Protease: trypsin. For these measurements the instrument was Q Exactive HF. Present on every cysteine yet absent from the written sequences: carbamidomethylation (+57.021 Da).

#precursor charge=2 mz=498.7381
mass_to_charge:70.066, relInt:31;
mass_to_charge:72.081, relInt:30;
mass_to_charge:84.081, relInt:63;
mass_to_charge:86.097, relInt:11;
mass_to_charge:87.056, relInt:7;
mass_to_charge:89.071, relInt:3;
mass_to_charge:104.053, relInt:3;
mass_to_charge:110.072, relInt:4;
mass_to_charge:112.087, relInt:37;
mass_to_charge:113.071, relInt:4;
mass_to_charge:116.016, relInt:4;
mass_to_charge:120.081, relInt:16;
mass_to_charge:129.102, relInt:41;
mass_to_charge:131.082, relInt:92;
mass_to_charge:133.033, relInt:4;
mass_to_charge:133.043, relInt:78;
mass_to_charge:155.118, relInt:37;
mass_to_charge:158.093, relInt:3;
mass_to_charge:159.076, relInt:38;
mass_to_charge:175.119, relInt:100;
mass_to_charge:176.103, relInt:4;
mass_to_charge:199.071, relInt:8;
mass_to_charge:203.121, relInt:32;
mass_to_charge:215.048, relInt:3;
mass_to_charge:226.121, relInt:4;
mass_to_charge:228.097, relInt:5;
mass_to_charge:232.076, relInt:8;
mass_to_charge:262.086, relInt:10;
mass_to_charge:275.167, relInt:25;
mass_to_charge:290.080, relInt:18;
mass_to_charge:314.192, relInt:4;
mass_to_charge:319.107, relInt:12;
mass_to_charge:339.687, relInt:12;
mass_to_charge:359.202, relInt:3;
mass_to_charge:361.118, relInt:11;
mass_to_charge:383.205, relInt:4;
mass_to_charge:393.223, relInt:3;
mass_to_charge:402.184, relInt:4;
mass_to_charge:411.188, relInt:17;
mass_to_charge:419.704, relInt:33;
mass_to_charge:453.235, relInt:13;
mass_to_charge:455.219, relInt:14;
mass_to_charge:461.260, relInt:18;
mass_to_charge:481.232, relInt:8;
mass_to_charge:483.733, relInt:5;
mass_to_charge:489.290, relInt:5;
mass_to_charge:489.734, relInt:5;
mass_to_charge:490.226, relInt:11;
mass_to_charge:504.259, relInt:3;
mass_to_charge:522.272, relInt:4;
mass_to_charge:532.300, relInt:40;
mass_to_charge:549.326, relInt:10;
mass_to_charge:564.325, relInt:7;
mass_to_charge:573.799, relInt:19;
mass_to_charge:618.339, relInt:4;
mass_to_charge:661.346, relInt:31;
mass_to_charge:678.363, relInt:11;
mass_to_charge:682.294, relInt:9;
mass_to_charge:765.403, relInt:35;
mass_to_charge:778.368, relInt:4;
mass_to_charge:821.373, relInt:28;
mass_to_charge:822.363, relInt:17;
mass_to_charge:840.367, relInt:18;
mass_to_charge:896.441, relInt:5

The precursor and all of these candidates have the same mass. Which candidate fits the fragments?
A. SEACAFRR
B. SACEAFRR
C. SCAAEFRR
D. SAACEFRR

SACEAFRR, choice B. Matching b and y ions: 5 for A, 10 for B, 6 for C and 5 for D.

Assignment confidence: secure
Matched peaks:
| m/z | ion |
|---|---|
| 175.119 | y1 +R |
| 549.326 | y4 +AFR |
| 275.167 | y4(2+) |
| 678.363 | y5 +E |
| 339.687 | y5(2+) |
| 419.704 | y6(2+) +C |
| 455.219 | y7(2+) +A |
| 159.076 | b2 +SA |
| 319.107 | b3 +C |
| 822.363 | b7 |
| 158.093 | y1-NH3 |
| 314.192 | y2-NH3 |
| 461.260 | y3-NH3 |
| 532.300 | y4-NH3 |
| 661.346 | y5-NH3 |
| 821.373 | y6-NH3 |
| 411.188 | y6-NH3(2+) |
| 131.082 | a2 |
| 489.734 | precursor-H2O(2+) |
| 490.226 | precursor-NH3(2+) |
| 232.076 | AC internal |
| 262.086 | CE-CO internal |
| 290.080 | CE internal |
| 361.118 | ACE internal |
| 504.259 | EAFR internal |
| 112.087 | imm R-NH3 |
| 120.081 | imm F |
| 133.043 | imm C(cam) |